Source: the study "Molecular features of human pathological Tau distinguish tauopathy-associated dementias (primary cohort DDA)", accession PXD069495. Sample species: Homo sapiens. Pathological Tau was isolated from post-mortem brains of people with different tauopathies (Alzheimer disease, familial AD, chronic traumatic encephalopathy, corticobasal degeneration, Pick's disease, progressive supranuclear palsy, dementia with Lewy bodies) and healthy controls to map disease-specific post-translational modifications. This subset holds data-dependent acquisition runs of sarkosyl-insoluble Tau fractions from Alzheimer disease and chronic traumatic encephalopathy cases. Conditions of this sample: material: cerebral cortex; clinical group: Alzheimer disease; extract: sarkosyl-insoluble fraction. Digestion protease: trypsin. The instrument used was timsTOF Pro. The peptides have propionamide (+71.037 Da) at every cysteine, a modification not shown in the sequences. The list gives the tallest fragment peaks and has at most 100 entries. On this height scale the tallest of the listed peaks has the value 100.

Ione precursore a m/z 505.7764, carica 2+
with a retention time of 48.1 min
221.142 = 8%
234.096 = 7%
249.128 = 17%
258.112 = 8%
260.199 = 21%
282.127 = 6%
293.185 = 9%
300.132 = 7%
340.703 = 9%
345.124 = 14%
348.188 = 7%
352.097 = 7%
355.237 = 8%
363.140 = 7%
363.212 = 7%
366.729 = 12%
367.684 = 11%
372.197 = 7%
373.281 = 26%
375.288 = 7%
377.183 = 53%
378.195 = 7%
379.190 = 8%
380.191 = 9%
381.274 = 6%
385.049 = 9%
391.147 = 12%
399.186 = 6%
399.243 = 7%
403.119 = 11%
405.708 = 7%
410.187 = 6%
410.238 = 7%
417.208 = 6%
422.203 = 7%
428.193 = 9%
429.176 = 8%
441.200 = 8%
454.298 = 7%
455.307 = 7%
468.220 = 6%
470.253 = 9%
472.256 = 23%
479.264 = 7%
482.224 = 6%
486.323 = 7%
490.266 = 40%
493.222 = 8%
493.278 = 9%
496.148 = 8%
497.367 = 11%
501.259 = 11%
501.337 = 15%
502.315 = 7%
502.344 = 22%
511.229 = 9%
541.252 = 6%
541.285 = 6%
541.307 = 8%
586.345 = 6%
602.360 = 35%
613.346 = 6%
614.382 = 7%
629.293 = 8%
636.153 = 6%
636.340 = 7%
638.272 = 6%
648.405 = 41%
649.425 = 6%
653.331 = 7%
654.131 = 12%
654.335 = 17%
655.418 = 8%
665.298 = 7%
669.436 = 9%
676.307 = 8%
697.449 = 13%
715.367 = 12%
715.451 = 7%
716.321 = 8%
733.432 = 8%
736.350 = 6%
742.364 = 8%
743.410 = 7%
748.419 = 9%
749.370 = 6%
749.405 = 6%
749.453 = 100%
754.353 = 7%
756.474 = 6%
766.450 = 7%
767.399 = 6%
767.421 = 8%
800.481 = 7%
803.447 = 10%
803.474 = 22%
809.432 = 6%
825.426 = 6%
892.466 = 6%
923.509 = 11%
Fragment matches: 260.199: y2, 373.281: y3, 501.337: y4, 648.405: y5, 749.453: y6, 923.509: y7, 363.140: b3, 638.272: b5, 345.124: b3-H2O, 355.237: internal-QLL, 377.183: internal-TFQ, 490.266: internal-TFQL
Top hit: SCTFQLLK (very strong, 99%)
PTMs: only the fixed ones
Chemical formula: C45H75N11O13S
Theoretical neutral mass: 1009.5267 Da
Backbone bonds with an ion: 6 of 7
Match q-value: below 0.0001
Organism: Homo sapiens
Observed mass: 1009.538 Da
Order not shown by the fragments: L7-K8